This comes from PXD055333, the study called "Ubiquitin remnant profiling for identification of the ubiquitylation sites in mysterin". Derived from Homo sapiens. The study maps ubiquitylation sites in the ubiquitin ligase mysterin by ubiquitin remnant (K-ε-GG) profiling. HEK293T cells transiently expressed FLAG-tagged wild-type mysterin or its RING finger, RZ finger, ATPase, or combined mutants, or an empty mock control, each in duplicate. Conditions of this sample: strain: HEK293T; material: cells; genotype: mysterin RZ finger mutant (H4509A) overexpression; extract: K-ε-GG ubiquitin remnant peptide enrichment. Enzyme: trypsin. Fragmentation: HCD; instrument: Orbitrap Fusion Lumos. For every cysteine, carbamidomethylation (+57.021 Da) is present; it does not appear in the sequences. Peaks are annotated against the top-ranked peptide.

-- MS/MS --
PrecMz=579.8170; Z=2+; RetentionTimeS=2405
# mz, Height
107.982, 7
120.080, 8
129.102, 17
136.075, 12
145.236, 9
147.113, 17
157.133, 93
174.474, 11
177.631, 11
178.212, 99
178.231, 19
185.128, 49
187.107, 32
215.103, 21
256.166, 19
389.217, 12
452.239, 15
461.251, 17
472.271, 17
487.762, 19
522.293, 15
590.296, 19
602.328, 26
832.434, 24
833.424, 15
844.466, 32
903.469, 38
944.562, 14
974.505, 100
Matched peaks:
974.505,y(7)
157.133,a(2)
185.128,b(2)
903.469,y(6)
832.434,y(5)
256.166,b(3)
590.296,y(4)
487.762,y(7)(2+)
129.102,y(1)-H2O
147.113,y(1)
461.251,y(3)
452.239,y(6)(2+)
Top hit: AIAAK[GG]EQWK (firm, 99%)
Modified residues: a diglycine remnant of ubiquitin on K5 | Molecular formula: C52H83N15O15 | Precursor mass error: +0.1 ppm | From protein: Outer kinetochore KNL1 complex subunit ZWINT (ZWINT, O95229) | Location: 89-97 | Organism: Homo sapiens | Measured neutral mass: 1157.619 Da | Order not fixed by the main ion series: A1-I2, Q7-W8